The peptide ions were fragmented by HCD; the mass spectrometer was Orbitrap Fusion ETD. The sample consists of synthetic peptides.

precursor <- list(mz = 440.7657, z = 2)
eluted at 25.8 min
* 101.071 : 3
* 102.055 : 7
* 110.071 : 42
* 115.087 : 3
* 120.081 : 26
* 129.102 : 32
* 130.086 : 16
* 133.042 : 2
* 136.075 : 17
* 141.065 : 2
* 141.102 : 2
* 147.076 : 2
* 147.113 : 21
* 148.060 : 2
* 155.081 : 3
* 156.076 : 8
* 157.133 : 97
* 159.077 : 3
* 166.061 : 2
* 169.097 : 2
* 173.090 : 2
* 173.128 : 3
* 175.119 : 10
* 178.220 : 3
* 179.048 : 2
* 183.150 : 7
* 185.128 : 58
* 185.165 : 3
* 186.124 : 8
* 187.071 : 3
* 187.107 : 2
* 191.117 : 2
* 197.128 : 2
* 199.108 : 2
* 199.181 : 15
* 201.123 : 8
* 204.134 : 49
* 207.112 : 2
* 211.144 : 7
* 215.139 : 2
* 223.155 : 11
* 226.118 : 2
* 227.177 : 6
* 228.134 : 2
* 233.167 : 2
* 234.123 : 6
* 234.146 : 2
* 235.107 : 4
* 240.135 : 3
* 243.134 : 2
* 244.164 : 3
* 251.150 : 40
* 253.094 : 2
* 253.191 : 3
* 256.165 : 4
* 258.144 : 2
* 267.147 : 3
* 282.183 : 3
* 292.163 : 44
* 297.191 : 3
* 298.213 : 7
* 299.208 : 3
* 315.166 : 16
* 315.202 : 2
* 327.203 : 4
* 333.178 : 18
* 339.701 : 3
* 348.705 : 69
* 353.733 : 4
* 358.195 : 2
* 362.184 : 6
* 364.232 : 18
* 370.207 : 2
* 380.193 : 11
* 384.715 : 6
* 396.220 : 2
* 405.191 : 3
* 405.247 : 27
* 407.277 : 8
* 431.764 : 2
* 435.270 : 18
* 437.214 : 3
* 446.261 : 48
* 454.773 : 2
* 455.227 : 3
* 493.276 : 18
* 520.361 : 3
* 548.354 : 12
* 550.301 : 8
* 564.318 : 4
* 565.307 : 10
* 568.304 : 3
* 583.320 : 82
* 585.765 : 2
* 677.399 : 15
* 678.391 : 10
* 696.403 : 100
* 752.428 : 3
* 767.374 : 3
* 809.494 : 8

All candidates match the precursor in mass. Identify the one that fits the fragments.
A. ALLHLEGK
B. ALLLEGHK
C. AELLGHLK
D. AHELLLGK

A, i.e. ALLHLEGK.

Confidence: 99%
Interpreted peaks:
102.055: Imm-E
110.071: Imm-H
129.102: y1-H2O
130.086: y1-NH3
147.113: y1
157.133: a2
159.077: EG-CO internal
185.128: b2
186.124: y2-H2O
187.071: EG internal
187.107: y2-NH3
199.181: LL-CO internal
204.134: y2
215.139: LE-CO internal
223.155: LH-CO internal
227.177: LL internal
243.134: LE internal
251.150: LH internal
292.163: y5^2
298.213: b3
315.166: y3-H2O
333.178: y3
339.701: y6-H2O^2
348.705: y6^2
362.184: HLE-H2O internal
364.232: LLH internal
380.193: HLE internal
405.247: y7^2
407.277: a4
431.764: prec-H2O^2
435.270: b4
437.214: HLEG internal
446.261: y4
493.276: LHLE internal
520.361: a5
548.354: b5
565.307: y5-H2O
583.320: y5
677.399: b6
678.391: y6-H2O
696.403: y6
809.494: y7